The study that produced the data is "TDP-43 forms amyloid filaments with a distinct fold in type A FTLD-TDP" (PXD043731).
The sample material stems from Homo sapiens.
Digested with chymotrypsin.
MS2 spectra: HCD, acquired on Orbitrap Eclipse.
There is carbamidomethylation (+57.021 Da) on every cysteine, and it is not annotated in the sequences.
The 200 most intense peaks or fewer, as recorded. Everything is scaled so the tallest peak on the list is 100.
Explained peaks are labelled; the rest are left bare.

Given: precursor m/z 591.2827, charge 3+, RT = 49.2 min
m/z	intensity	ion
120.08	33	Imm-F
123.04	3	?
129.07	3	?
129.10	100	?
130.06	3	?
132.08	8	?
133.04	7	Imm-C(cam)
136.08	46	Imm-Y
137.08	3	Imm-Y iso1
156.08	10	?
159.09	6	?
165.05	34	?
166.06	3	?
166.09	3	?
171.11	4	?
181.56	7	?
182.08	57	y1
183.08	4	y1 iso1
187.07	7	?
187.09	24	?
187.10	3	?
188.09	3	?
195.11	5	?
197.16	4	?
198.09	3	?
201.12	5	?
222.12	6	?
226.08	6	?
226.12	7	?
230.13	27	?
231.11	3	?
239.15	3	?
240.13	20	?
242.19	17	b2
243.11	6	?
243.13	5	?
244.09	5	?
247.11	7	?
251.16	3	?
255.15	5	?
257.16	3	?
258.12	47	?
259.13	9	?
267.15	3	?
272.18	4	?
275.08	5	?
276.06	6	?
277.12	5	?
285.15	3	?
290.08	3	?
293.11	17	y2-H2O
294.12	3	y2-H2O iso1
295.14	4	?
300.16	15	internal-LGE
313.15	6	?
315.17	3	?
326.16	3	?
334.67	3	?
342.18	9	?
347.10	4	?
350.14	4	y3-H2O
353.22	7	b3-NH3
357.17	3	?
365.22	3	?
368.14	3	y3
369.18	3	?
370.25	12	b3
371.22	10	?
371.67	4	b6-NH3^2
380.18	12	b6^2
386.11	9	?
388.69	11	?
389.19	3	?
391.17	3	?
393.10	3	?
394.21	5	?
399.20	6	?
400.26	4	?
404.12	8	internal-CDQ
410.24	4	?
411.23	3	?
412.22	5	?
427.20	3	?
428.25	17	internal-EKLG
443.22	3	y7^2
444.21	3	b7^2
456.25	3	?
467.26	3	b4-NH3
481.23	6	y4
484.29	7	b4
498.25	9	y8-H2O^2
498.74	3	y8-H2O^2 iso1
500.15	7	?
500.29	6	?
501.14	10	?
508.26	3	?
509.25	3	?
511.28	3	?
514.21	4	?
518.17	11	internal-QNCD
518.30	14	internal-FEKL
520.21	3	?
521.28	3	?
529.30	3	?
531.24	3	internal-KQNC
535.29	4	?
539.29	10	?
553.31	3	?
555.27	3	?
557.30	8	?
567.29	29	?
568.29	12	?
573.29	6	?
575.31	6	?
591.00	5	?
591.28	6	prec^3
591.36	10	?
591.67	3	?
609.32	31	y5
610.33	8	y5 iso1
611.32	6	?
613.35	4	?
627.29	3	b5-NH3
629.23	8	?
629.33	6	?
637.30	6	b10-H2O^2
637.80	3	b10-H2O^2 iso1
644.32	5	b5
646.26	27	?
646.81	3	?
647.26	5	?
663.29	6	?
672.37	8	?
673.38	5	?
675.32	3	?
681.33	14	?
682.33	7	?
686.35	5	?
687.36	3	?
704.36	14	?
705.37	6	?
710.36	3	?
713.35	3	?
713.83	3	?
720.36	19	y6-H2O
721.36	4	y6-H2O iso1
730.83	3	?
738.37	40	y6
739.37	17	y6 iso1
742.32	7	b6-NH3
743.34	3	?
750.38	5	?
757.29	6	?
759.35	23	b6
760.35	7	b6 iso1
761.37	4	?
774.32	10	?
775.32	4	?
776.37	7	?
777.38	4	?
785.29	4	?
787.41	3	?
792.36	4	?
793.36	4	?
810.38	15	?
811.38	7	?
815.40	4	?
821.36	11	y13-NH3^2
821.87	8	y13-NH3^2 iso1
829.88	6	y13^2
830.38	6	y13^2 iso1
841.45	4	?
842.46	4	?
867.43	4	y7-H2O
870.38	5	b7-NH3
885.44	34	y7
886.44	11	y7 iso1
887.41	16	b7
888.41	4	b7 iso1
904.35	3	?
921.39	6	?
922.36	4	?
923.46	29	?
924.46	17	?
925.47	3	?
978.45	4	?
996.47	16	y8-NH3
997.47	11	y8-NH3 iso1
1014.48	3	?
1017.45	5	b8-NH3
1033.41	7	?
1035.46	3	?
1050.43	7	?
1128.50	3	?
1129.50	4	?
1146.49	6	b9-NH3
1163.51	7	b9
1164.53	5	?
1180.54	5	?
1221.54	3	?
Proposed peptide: IKQNCDQFEKLGEY - 99%
Theoretical neutral mass: 1770.8247 Da
Explained intensity: 39%
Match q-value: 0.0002
Taxon: Bos taurus
Neutral mass: 1770.826 Da